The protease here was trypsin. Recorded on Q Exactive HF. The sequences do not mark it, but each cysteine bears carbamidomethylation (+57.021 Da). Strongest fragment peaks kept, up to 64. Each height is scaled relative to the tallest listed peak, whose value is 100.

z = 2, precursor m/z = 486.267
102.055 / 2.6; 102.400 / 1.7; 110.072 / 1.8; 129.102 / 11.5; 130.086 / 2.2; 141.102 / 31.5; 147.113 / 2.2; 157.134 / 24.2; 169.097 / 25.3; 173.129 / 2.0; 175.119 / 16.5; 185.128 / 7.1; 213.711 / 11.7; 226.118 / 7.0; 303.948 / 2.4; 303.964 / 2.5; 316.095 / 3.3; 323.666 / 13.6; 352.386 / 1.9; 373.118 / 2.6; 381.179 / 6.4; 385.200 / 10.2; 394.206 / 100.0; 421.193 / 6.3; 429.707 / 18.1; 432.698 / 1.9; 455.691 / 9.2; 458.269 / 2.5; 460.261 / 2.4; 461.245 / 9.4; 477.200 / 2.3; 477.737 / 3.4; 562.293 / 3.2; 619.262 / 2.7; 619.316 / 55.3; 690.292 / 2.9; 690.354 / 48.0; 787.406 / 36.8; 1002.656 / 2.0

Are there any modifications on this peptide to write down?
Modifications to report: none.

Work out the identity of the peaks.
175.119 (y1 +R) | 461.245 (y4 +SAQ) | 562.293 (y5 +T) | 619.316 (y6 +G) | 690.354 (y7 +A) | 787.406 (y8 +P) | 394.206 (y8^2+) | 185.128 (b2 +AL) | 385.200 (y8-H2O^2+) | 157.134 (a2) | 141.102 (internal PA-CO) | 169.097 (internal PA) | 226.118 (internal PAG)

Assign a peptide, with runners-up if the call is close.
ALPAGTSAQR
Conf.: 99%

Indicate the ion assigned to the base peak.
Assignment for m/z 394.206: y8^2+, i.e. the last 8 residues (PAGTSAQR), charge 2+.

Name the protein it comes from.
Gag-Pol polyprotein (gag-pro-pol, G4V4Z1), residues 1208 to 1217; it is shared, with other genes numbering 9.